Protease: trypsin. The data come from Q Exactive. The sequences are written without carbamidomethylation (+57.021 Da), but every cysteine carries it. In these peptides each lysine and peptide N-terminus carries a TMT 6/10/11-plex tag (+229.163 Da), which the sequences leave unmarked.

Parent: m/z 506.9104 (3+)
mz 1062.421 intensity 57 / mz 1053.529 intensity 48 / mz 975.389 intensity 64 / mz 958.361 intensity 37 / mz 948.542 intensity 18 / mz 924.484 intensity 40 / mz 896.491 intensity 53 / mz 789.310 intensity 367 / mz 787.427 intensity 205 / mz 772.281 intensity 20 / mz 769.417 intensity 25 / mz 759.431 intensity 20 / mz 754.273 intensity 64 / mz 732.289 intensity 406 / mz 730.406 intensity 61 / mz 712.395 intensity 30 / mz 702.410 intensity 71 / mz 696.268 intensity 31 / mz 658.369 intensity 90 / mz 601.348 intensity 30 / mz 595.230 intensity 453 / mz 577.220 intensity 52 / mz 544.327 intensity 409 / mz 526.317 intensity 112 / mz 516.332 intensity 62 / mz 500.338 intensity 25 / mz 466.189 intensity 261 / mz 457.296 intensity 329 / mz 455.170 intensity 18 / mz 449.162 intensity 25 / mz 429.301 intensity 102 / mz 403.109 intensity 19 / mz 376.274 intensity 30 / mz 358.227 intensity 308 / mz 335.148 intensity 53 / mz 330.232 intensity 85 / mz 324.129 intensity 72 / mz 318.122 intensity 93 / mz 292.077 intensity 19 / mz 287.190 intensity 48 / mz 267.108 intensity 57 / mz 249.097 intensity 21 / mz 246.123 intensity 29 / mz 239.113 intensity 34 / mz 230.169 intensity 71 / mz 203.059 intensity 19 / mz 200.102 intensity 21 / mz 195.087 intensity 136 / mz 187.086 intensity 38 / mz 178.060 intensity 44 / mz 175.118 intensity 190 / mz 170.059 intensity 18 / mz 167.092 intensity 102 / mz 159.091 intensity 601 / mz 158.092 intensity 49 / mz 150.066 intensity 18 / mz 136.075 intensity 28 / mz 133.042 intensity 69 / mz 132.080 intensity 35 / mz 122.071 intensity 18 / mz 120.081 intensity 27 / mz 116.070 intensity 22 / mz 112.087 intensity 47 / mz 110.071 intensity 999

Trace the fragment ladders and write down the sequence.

Given a precursor m/z of 506.9104 and a charge of 3+, the neutral mass equals 1517.709 Da.

Series: y; read from: C-terminus; start: water plus a proton (19.018):
y1 175.118: +156.100 = R
y2 335.148: +160.030 = C(+57.02)
y3 466.189: +131.041 = M
y4 595.230: +129.041 = E
y5 732.289: +137.059 = H
y6 789.310: +57.021 = G
y7 975.389: +186.079 = W
y8 1062.421: +87.032 = S
Subtracting the last y ion from MH+: 456.30 = tentatively A + R, or L/I + N, or Q + V, after taking off the terminal +229.16, order unknown

With a proton (1.007) as the starting point, the b ladder from the N-terminus reads:
b1 287.190: +286.183 = G with the terminal +229.16
b2 358.227: +71.037 = A
b3 457.296: +99.069 = V
b4 544.327: +87.031 = S
b5 730.406: +186.079 = W
b6 787.427: +57.021 = G
b7 924.484: +137.057 = H
b8 1053.529: +129.045 = E
Remainder from the last b ion to MH+ minus water: 447.18 = an unread stretch

Matched peptide: GAVSWGHEMCR. Calculated mass: 1517.707 Da.

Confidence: secure, 99%
Peak annotations:
  110.071 imm(H)
  159.091 imm(W)
  595.230 y4
  544.327 b4
  732.289 y5
  789.310 y6
  457.296 b3
  358.227 b2
  466.189 y3
  787.427 b6
  175.118 y1
  195.087 GH internal
  526.317 b4-H2O
  167.092 GH-CO internal
  429.301 a3
  318.122 y2-NH3
  330.232 a2
  324.129 GHE internal
  702.410 a5
  230.169 whole tag
  133.042 imm(C(cam))
  975.389 y7
  516.332 a4
  730.406 b5
  267.108 HE internal
  1062.421 y8
  335.148 y2
  896.491 a7
  577.220 y4-H2O
  158.092 y1-NH3
  287.190 b1
  1053.529 b8
  112.087 imm(R-NH3)
  924.484 b7
  958.361 y7-NH3
  239.113 HE-CO internal
  712.395 b5-H2O
  769.417 b6-H2O
  449.162 y3-NH3
  249.097 HE-H2O internal
  759.431 a6
  772.281 y6-NH3
  292.077 MC internal
  455.170 GHEM internal